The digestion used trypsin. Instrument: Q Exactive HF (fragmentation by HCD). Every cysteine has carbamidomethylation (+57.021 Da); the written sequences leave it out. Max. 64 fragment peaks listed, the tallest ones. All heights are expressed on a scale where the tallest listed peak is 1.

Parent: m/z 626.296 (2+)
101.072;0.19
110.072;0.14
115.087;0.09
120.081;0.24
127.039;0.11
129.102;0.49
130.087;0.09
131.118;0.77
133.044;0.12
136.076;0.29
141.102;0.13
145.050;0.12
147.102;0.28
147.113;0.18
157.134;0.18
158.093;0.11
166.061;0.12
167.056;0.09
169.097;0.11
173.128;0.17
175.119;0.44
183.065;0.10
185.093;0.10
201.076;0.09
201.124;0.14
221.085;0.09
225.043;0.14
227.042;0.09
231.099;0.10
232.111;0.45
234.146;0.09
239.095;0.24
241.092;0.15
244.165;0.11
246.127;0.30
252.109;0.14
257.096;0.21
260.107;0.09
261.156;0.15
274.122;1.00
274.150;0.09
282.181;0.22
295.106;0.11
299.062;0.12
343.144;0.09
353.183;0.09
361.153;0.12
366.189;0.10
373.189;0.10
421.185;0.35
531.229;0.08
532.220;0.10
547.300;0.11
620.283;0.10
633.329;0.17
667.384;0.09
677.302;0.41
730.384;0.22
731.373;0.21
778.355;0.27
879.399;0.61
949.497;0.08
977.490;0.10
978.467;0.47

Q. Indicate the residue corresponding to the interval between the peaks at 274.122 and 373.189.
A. Gap: 99.067 | Match: valine (V) | Residue mass: 99.068

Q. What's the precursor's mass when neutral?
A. Evaluating 2 × (m/z − 1.00728) gives 1250.577 Da.

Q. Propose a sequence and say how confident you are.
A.
* ICVTTGAQCNK - 99%

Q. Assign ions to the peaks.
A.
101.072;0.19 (Q immonium)
110.072;0.14 (n/a)
115.087;0.09 (n/a)
120.081;0.24 (n/a)
127.039;0.11 (n/a)
129.102;0.49 (y1-H2O)
130.087;0.09 (y1-NH3)
131.118;0.77 (n/a)
133.044;0.12 (C(cam) immonium)
136.076;0.29 (n/a)
141.102;0.13 (n/a)
145.050;0.12 (n/a)
147.102;0.28 (n/a)
147.113;0.18 (y1)
157.134;0.18 (n/a)
158.093;0.11 (n/a)
166.061;0.12 (n/a)
167.056;0.09 (n/a)
169.097;0.11 (n/a)
173.128;0.17 (n/a)
175.119;0.44 (n/a)
183.065;0.10 (n/a)
185.093;0.10 (n/a)
201.076;0.09 (n/a)
201.124;0.14 (n/a)
221.085;0.09 (n/a)
225.043;0.14 (n/a)
227.042;0.09 (n/a)
231.099;0.10 (n/a)
232.111;0.45 (n/a)
234.146;0.09 (n/a)
239.095;0.24 (n/a)
241.092;0.15 (n/a)
244.165;0.11 (n/a)
246.127;0.30 (a2)
252.109;0.14 (n/a)
257.096;0.21 (n/a)
260.107;0.09 (n/a)
261.156;0.15 (y2)
274.122;1.00 (b2)
274.150;0.09 (n/a)
282.181;0.22 (n/a)
295.106;0.11 (n/a)
299.062;0.12 (n/a)
343.144;0.09 (int(CVT-H2O))
353.183;0.09 (n/a)
361.153;0.12 (int(CVT))
366.189;0.10 (n/a)
373.189;0.10 (b3)
421.185;0.35 (y3)
531.229;0.08 (n/a)
532.220;0.10 (y4-NH3)
547.300;0.11 (n/a)
620.283;0.10 (y5)
633.329;0.17 (n/a)
667.384;0.09 (n/a)
677.302;0.41 (y6)
730.384;0.22 (n/a)
731.373;0.21 (n/a)
778.355;0.27 (y7)
879.399;0.61 (y8)
949.497;0.08 (n/a)
977.490;0.10 (n/a)
978.467;0.47 (y9)

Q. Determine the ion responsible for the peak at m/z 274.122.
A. Identity of m/z 274.122: b2 - the first 2 residues (IC), charge 1+.

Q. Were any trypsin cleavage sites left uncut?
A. The peptide contains none.